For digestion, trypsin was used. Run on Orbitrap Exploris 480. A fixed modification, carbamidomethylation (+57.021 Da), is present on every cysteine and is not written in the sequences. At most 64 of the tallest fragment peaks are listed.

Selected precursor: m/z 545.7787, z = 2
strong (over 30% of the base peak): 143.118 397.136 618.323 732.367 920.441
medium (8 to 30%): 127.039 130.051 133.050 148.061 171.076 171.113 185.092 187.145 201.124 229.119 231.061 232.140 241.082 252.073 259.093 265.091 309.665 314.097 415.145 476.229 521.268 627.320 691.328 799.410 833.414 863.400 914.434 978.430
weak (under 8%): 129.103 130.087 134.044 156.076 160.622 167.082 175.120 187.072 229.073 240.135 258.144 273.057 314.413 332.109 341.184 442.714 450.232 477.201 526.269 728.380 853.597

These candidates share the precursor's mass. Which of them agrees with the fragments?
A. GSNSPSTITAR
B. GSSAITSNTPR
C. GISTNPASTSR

Option C, GISTNPASTSR. Matched b and y ions stand at 1 for A, 1 for B and 10 for C.

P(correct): 0.99
Annotated peaks:
143.118  a2
171.113  b2
175.120  y1
201.124  int(IS)
240.135  b3-H2O
258.144  b3
309.665  y6 2+
341.184  b4-H2O
450.232  y4
521.268  y5
618.323  y6
732.367  y7
833.414  y8
920.441  y9